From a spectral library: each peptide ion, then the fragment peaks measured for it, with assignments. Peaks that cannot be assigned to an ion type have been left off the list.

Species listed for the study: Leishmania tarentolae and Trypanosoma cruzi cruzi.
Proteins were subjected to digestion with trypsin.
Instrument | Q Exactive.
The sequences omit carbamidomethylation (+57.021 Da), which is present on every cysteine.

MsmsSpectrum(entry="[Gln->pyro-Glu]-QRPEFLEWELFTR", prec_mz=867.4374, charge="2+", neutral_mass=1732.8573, x=[1466.734, 1458.707, 1311.630, 1283.646, 1240.637, 1198.549, 1093.567, 980.485, 883.442, 858.439, 851.444, 754.377, 665.357, 624.282, 536.321, 494.237, 477.207, 276.165, 268.141, 259.141, 240.146, 227.102, 175.119, 159.092, 120.081], rel_int=[84.59, 8.59, 23.02, 7.27, 27.92, 34.54, 19.29, 27.90, 26.08, 9.56, 37.65, 7.29, 10.63, 7.59, 34.68, 21.00, 16.68, 9.17, 100.00, 11.80, 25.16, 10.91, 37.80, 11.23, 26.42], ann=["y11", "b11", "b10", "a10", "y9", "b9", "y8", "y7", "b7", "precursor-H2O²⁺", "y6", "b6", "y5", "b5-NH3", "y4", "b4", "b4-NH3", "y2", "b2", "y2-NH3", "a2", "int(PE)", "y1", "imm W", "imm F"])
Certainty: 99%

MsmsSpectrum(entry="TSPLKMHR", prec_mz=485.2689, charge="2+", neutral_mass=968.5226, x=[781.450, 684.398, 571.313, 443.217, 434.745, 391.228, 342.705, 268.129, 211.144, 189.087, 183.149, 175.119, 161.092, 84.081, 74.060, 70.066], rel_int=[57.96, 29.71, 50.20, 36.08, 21.07, 100.00, 7.28, 6.19, 16.10, 21.20, 34.94, 42.11, 54.69, 7.89, 7.62, 60.69], ann=["y6", "y5", "y4", "y3", "y7²⁺", "y6²⁺", "y5²⁺", "b3-H2O", "int(PL)", "b2", "int(PL-CO)", "y1", "a2", "imm K-NH3", "a1", "imm P"])
Certainty: 99%